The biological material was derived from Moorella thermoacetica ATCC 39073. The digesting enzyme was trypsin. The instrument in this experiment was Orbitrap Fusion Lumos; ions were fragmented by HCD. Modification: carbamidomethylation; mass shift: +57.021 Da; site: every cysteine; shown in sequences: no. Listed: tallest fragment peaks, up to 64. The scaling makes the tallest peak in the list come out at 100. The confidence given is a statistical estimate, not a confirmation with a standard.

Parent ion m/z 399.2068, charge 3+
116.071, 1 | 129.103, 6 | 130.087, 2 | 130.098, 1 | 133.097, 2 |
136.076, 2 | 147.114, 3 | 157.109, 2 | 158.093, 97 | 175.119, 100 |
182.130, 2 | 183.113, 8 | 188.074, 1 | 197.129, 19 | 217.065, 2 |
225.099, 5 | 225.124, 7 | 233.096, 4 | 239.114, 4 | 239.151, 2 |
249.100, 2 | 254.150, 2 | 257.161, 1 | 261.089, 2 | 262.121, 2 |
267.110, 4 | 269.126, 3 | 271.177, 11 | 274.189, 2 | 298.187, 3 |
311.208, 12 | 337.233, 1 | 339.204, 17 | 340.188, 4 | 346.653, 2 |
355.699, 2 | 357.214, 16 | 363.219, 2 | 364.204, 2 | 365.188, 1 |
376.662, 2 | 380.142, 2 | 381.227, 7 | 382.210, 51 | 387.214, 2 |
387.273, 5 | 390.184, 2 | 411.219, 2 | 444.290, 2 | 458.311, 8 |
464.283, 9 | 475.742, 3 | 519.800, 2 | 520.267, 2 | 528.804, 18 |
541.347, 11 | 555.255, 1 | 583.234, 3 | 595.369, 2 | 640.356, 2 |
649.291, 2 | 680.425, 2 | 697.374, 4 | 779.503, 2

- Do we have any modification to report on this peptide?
  No reportable modification.

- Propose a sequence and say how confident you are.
  1) QVEEDHALVR, 99%

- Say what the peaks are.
  - 175.12: y1
- 274.19: y2
- 387.27: y3
- 458.31: y4
- 595.37: y5
- 298.19: y5(2+)
- 355.70: y6(2+)
- 157.11: y1-18
- 158.09: y1-17
- 257.16: y2-17
- 411.22: y7-18(2+)
- 475.74: y8-18(2+)
- 583.23: b5-18

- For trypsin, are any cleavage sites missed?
  It has none.